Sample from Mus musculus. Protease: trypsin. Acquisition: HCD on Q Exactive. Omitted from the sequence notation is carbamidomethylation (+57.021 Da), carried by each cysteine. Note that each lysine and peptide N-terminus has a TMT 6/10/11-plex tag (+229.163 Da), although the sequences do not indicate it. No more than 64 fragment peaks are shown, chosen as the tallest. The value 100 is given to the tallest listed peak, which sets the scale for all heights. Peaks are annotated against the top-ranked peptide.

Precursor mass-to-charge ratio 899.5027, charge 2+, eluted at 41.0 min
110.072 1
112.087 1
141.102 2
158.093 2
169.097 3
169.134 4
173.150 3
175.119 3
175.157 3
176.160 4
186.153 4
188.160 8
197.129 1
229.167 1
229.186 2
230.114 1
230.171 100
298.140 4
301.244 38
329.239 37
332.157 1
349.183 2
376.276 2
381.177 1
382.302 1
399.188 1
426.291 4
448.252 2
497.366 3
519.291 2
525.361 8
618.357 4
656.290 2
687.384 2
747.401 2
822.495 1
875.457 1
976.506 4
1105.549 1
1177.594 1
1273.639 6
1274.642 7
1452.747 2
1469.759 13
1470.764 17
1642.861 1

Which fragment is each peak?
175.119: y(1) +R
349.183: y(3) +SS
448.252: y(4) +V
519.291: y(5) +A
618.357: y(6) +V
747.401: y(7) +E
875.457: y(8) +Q
976.506: y(9) +T
1105.549: y(10) +E
1273.639: y(12) +PA
1469.759: y(14) +PV
329.239: b(1) +V
426.291: b(2) +P
525.361: b(3) +V
822.495: b(6) +PAE
158.093: y(1)-NH3
332.157: y(3)-NH3
1452.747: y(14)-NH3
301.244: a(1)
497.366: a(3)
141.102: int(PA-CO)
169.097: int(PA)
169.134: int(PV-CO)
197.129: int(PV)
230.114: int(TQ)
298.140: int(PAE)
399.188: int(PAET)
656.290: int(PAETQE)
112.087: imm R-NH3
230.171: whole tag
1274.642: y(12) iso1
1470.764: y(14) iso1

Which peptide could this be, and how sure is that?
#1 VPVPAETQEVAVSSR, 99%

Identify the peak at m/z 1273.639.
m/z 1273.639: y(12), the last 12 residues (PAETQEVAVSSR), charge 1+.

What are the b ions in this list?
b1, b2, b3 and b6.

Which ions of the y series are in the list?
y1, y3, y4, y5, y6, y7, y8, y9, y10, y12 and y14.